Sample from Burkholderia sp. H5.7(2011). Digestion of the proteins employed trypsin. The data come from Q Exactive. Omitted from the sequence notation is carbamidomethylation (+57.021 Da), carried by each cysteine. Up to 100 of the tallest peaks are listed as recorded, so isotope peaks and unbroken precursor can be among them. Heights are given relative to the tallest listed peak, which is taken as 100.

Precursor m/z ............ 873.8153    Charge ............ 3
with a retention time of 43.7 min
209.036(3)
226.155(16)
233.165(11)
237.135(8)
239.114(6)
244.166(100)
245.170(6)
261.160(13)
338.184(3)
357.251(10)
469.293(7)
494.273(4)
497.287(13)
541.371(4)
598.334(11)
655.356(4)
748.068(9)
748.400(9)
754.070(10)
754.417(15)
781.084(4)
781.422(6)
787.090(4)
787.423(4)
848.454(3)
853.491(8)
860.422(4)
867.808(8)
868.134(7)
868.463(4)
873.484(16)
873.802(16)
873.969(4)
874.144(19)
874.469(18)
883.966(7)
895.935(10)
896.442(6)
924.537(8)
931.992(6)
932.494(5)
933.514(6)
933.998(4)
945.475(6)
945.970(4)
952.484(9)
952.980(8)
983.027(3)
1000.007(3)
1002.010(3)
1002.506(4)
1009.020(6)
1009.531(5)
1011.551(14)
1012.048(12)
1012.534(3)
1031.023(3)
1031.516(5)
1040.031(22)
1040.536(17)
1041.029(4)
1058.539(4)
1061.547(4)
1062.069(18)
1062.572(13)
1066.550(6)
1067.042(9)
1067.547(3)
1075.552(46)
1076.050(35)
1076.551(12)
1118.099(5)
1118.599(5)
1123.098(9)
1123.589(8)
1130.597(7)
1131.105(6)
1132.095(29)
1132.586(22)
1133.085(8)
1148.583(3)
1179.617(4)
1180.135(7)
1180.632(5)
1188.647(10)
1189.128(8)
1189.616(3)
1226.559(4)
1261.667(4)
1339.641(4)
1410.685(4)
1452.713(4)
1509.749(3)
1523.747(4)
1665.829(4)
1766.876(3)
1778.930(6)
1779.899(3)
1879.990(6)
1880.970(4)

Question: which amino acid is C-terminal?
Lysine, symbol K.

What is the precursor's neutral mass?
From (m/z − 1.00728) × 3 we get 2618.424 Da.

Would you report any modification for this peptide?
The answer is no.

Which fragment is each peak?
- y2 +PK, 244.166
- y3 +I, 357.251
- y5 +AI, 541.371
- y15^2, 848.454
- y16^2 +A, 883.966
- y17^2 +V, 933.514
- y18^2 +V, 983.027
- y19^2 +G, 1011.551
- y20^2 +T, 1062.069
- y21^2 +H, 1130.597
- y21^3, 754.070
- y22^2 +V, 1180.135
- y22^3, 787.090
- b2 +FI, 261.160
- b4 +VH, 497.287
- b5 +T, 598.334
- b6 +G, 655.356
- b7 +V, 754.417
- b8 +V, 853.491
- b9 +A, 924.537
- b17^2, 931.992
- b19^2 +TD, 1040.031
- b20^2 +A, 1075.552
- b21^2 +I, 1132.095
- b22^2 +I, 1188.647
- y2-18, 226.155
- b19-18^2, 1031.023
- b19-17^2, 1031.516
- b20-18^2, 1066.550
- b20-17^2, 1067.042
- b21-18^2, 1123.098
- b22-18^2, 1179.617
- a2, 233.165
- a4, 469.293
- prec-18^3, 867.808
- internal VH, 237.135
- internal HT, 239.114
- internal VHT, 338.184
- y2 isotope, 245.170
- y22^3 isotope, 787.423
- b17^2 isotope, 932.494
- y19^2 isotope, 1012.048
- b19^2 isotope, 1040.536
- b19^2 2nd isotope, 1041.029
- y20^2 isotope, 1062.572
- b20-17^2 isotope, 1067.547
- b20^2 isotope, 1076.050
- b20^2 2nd isotope, 1076.551
- y21^2 isotope, 1131.105
- y22^2 isotope, 1180.632

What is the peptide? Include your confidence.
FIVHTGVVAPLDRENVDTDAIIPK
How sure: secure